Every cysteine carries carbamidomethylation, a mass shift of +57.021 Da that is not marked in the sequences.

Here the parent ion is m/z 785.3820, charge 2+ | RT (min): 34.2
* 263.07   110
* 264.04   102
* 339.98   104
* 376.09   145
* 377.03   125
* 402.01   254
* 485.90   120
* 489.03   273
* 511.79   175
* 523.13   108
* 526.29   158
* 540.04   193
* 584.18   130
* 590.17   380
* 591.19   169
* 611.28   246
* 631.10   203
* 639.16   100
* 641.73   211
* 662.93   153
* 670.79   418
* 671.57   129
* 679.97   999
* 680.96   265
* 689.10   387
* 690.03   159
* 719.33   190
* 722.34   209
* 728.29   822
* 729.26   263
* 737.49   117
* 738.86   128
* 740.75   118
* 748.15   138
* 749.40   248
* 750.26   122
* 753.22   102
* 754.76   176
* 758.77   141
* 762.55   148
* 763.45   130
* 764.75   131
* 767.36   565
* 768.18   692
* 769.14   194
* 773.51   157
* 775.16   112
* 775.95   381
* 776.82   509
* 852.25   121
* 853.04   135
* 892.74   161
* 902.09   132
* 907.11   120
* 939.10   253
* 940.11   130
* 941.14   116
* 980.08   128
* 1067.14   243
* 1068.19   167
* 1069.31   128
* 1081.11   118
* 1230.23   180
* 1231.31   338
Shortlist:
1) NPQYQSYVTSPSAK, probability 0.99
Formula: C69H104N18O24; Calculated monoisotopic mass: 1568.7471 Da; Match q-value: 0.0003; Residues the ladder does not order: P11-K14
What each peak is:
b3	339.98
y4	402.01
b4-NH3	485.90
y5	489.03
y6	590.17
y6+i	591.19
b5	631.10
y12-H2O^2	670.79
y12^2	679.97
y7	689.10
y13^2	728.29
parent-H2O^2	775.95
y8	852.25
y9	939.10
y9+i	940.11
b8	980.08
y10	1067.14
y10+i	1068.19
b9	1081.11
y11	1230.23

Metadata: Proteins were cut into peptides with trypsin. Ions fragmented via CID. Low-resolution MS/MS; allow 0.5 m/z on fragment masses.